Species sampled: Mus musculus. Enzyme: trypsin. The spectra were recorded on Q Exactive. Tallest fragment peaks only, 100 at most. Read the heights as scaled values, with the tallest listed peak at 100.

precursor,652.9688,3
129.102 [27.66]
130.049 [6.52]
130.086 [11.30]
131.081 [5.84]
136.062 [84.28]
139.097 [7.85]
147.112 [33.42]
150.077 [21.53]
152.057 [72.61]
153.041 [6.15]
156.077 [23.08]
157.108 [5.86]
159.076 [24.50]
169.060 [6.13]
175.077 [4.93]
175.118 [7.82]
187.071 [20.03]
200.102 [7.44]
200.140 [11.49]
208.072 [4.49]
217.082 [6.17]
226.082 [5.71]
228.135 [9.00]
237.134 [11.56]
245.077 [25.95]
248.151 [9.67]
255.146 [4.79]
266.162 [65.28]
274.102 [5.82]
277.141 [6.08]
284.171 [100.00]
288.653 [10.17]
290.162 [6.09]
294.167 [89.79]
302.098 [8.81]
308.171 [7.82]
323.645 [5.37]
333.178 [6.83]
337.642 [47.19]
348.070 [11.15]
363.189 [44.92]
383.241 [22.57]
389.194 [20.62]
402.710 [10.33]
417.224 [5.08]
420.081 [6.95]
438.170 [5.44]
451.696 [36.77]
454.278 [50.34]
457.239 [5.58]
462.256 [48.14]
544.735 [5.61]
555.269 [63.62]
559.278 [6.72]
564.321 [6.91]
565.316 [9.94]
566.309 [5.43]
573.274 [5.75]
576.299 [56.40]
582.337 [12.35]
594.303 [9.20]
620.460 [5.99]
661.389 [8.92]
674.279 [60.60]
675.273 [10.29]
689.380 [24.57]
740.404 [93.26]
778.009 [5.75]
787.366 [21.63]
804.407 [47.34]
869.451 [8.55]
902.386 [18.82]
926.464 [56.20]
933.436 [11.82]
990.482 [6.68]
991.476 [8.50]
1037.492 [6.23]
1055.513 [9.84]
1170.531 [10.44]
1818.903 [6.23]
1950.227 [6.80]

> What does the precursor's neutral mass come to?
1955.885 Da [(m/z − 1.00728) × 3].

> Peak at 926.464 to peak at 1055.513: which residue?
The gap comes to 129.049. The residue that fits is glutamate (E), residue mass 129.043.

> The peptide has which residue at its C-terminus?
Lysine (K)

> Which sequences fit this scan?
RHS(ph)VNLDEGESAQAVHK
Match probability: 99%

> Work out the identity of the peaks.
129.102 is y(1)-H2O+; 130.086 is y(1)-NH3+; 131.081 is int. SA-CO; 147.112 is y(1)+; 159.076 is int. SA; 169.060 is int. EG-H2O; 187.071 is int. EG; 200.102 is int. AQ; 200.140 is int. NL-CO; 217.082 is int. ES; 228.135 is int. NL; 237.134 is int. VH; 245.077 is int. DE; 266.162 is y(2)-H2O+; 274.102 is int. GES; 277.141 is b(2)-NH3+; 284.171 is y(2)+; 288.653 is b(5)-H3PO4++; 294.167 is b(2)+; 302.098 is int. DEG; 308.171 is int. AVH; 337.642 is b(5)++; 363.189 is b(3)-H3PO4+; 383.241 is y(3)+; 402.710 is b(7)-H3PO4++; 451.696 is b(7)++; 454.278 is y(4)+; 462.256 is b(4)-H3PO4+; 544.735 is b(9)++; 565.316 is y(5)-NH3+; 576.299 is b(5)-H3PO4+; 582.337 is y(5)+; 674.279 is b(5)+; 689.380 is b(6)-H3PO4+; 740.404 is y(7)+; 787.366 is b(6)+; 804.407 is b(7)-H3PO4+; 869.451 is y(8)+; 902.386 is b(7)+; 926.464 is y(9)+; 990.482 is b(9)-H3PO4+; 1037.492 is y(10)-H2O+; 1055.513 is y(10)+; 1170.531 is y(11)+

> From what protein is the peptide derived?
Proliferation marker protein Ki-67 (Mki67, E9PVX6), residues 335 to 351.